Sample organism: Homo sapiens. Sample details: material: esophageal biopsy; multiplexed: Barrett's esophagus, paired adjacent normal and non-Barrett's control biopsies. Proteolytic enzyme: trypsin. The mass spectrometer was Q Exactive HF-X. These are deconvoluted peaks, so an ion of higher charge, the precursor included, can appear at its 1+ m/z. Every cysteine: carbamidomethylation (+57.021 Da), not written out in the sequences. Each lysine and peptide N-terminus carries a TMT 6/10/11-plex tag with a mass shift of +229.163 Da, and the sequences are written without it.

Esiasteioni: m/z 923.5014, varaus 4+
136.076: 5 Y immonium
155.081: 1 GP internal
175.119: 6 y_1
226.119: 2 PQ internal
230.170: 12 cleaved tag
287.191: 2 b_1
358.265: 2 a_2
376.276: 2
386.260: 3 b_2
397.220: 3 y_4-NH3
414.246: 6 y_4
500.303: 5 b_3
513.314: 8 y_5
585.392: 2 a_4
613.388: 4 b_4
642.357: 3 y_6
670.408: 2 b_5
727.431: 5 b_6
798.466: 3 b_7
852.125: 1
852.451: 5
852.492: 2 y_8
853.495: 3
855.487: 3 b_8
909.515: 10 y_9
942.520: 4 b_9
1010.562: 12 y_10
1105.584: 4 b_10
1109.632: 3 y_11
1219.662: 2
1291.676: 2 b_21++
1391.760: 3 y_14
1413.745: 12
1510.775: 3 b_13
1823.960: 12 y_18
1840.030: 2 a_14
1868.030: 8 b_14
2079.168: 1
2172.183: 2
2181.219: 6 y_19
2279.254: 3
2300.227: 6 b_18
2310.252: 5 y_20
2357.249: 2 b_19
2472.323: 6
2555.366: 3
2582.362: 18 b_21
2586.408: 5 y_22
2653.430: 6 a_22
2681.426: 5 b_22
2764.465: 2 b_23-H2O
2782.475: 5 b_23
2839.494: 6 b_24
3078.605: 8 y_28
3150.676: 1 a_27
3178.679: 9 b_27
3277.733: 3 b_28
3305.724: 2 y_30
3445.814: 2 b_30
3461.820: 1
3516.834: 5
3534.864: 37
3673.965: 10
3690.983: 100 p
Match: GVNIGGAGSYIYEKPLAEGPQVTGPIEVPAAR plus a sodium ion in place of a proton (+21.982 Da), site not determined
Estimated probability: 0.90
Also possible: n/a
Protein's organism: Homo sapiens; Neutral mass: 3689.976 Da